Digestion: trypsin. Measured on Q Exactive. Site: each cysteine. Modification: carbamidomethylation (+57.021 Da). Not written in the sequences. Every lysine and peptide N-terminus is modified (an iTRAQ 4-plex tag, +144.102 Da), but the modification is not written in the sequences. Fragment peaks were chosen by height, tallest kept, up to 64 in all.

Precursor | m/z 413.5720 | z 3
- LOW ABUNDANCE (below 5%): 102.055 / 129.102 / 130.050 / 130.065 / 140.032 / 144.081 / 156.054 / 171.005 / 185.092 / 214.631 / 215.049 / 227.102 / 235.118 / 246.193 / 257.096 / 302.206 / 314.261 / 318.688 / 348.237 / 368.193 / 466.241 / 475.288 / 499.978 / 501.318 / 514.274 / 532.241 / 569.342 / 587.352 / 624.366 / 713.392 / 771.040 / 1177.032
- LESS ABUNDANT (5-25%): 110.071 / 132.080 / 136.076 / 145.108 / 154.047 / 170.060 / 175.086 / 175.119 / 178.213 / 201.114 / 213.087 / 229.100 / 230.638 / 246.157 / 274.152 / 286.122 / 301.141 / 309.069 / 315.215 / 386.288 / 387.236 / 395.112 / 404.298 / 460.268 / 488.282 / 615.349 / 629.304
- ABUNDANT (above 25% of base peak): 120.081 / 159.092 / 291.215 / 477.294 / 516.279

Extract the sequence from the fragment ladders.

Precursor m/z = 413.5720, charge = 3+, neutral mass = 1237.694 Da.

For the y series, read from the C-terminus and start from water plus a proton (19.018):
y1 291.215: +272.197 = K(+144.10)
y2 477.294: +186.079 = W
y3 624.366: +147.072 = F
Last y ion to MH+: 614.34 = a gap of unknown composition

b ions read from the N-terminal end; the starting point is a proton (1.007):
b1 274.152: +273.145 = E with the terminal +144.10
b2 387.236: +113.084 = L/I
b3 516.279: +129.043 = E
b4 615.349: +99.070 = V
Between the last b ion and the whole peptide (MH+ - H2O): 605.34 = a gap of unknown composition

The peptide in the match is ELEVFWK, at 1237.695 Da by calculation. These steps cannot tell L from I.

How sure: 0.99
What each peak is:
immonium E	102.055
immonium F	120.081
whole tag	145.108
immonium W	159.092
y2-NH3++	230.638
a1	246.157
b1	274.152
y1	291.215
b2	387.236
y2-NH3	460.268
y2	477.294
a3	488.282
b3	516.279
a4	587.352
b4	615.349
y3	624.366